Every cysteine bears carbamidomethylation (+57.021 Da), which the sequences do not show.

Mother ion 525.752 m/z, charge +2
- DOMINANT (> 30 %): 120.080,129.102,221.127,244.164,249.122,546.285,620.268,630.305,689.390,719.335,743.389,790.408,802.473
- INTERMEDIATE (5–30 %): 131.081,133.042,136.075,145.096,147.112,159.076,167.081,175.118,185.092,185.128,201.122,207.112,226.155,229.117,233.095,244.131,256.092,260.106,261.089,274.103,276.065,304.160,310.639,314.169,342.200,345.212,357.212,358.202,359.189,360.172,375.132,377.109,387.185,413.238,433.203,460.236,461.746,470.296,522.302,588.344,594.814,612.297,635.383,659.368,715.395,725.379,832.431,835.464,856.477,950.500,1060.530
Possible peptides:
1. EMMLLEER (prob. 90%)
Modified residues: none
Calculated mass: 1049.4886 Da
Backbone bonds with an ion: 6 of 7
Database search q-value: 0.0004
Species: Caenorhabditis elegans
Neutral mass: 1049.489 Da
Residues whose order the peaks leave open: E1-M2
Fragment ions: 175.118 = y1, 304.160 = y2, 433.203 = y3, 546.285 = y4, 659.368 = y5, 790.408 = y6, 261.089 = b2, 233.095 = a2

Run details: Biological source: Caenorhabditis elegans. Embryo extracts incubated with GFP-Trap beads, washed, boiled in SDS buffer, SDS-PAGE and in-gel digestion; nanoLC (C18, 73-min gradient) on Orbitrap Exploris 480 with FAIMS Pro (CV -45/-65), DDA, label-free quantification. Sample conditions: material: embryos; treatment: heat stress (26 °C); extract: GFP-Trap immunoprecipitation. Enzyme: trypsin. Peptides were fragmented with HCD and the spectra were recorded on Orbitrap Exploris 480.